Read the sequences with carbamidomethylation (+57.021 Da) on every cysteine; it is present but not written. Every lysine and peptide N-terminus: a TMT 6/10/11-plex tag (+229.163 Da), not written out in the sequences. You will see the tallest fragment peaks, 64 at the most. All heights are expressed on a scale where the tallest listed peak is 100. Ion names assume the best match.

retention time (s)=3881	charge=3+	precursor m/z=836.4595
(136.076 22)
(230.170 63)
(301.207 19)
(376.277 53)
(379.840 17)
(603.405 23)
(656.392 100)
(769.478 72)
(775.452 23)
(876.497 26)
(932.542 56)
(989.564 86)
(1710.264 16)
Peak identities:
mz,ion
376.277,y1 +K
603.405,y3 +QV
775.452,y5 +GD
876.497,y6 +T
301.207,b1 +A
656.392,b5
769.478,b6 +L
932.542,b7 +Y
989.564,b8 +G
136.076,immonium Y
230.170,cleaved tag
Rank 1: AGIANLYGIAGSTNVTGDQVK 90%
Modified residues: only the fixed ones
Chemical formula: C104[13C]8H185N27[15N]2O35
Calculated monoisotopic mass: 2506.3797 Da
Mass error: -9.2 ppm
Explained intensity: 94%
Bond coverage: 9 of 20
Protein match: Fructose-1,6-bisphosphatase 1 (fbp1b, Q7T337)
Observed mass: 2506.357 Da
Order not shown by the fragments: G2-N5, I9-V15, G17-D18, Q19-V20

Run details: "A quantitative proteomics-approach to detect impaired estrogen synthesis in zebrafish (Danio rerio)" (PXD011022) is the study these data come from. Sample source (organism): Danio rerio. Experimental condition: material: liver; time: 21 days exposure. Digestion of the proteins employed trypsin. Instrument used: Q Exactive.